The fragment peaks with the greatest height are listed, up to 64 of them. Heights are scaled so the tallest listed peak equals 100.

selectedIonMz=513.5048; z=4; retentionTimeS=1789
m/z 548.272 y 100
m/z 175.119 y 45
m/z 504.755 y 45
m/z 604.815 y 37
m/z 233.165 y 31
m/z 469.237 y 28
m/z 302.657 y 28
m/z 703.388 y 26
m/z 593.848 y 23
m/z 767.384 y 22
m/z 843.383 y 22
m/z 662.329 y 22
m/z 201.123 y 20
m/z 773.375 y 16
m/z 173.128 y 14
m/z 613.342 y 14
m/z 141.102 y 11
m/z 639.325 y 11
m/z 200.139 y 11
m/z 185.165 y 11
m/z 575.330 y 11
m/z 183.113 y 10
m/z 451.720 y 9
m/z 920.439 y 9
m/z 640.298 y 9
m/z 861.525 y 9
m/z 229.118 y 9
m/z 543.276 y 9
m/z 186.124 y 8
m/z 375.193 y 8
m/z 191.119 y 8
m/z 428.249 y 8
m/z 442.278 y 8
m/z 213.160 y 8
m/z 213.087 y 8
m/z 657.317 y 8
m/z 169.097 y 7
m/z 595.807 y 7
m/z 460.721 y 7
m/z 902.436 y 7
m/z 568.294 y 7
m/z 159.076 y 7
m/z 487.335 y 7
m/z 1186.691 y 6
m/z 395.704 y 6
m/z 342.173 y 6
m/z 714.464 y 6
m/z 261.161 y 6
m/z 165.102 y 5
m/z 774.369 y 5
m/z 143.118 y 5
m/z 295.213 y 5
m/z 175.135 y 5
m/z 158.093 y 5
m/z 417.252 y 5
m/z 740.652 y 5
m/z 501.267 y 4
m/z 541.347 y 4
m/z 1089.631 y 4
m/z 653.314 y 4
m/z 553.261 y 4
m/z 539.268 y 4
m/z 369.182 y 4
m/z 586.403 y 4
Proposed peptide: AKLDDNADLSAFC(cam)GRLER
Confidence in the match: high
Modified residues: carbamidomethylation on C13 | Calculated mass: 2049.9902 Da | Mass error: -0.0 ppm | Stretches of unproven order: A1-K2, L3-D4, C13-R15, L16-E17
Fragment matches: 175.119 (y_1) | 417.252 (y_3) | 395.704 (y_6(2+)) | 469.237 (y_7(2+)) | 504.755 (y_8(2+)) | 548.272 (y_9(2+)) | 604.815 (y_10(2+)) | 662.329 (y_11(2+)) | 200.139 (b_2) | 428.249 (b_4) | 543.276 (b_5) | 657.317 (b_6) | 843.383 (b_8) | 158.093 (y_1-NH3) | 613.342 (y_5-NH3) | 773.375 (y_6-NH3) | 920.439 (y_7-NH3) | 460.721 (y_7-NH3(2+)) | 539.268 (y_9-H2O(2+)) | 595.807 (y_10-H2O(2+)) | 653.314 (y_11-H2O(2+)) | 183.113 (b_2-NH3) | 295.213 (b_3-H2O) | 640.298 (b_6-NH3) | 159.076 (internal SA) | 173.128 (internal LS-CO) | 201.123 (internal LS) | 229.118 (internal LD)

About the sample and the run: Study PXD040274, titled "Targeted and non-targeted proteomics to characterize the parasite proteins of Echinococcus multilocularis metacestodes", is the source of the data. Sample origin: Echinococcus multilocularis. Conditions of this sample: material: metacestode vesicle tissue; method: nanoLC C18, Q Exactive, data-dependent label-free. For digestion, trypsin was used. MS/MS fragmentation: HCD.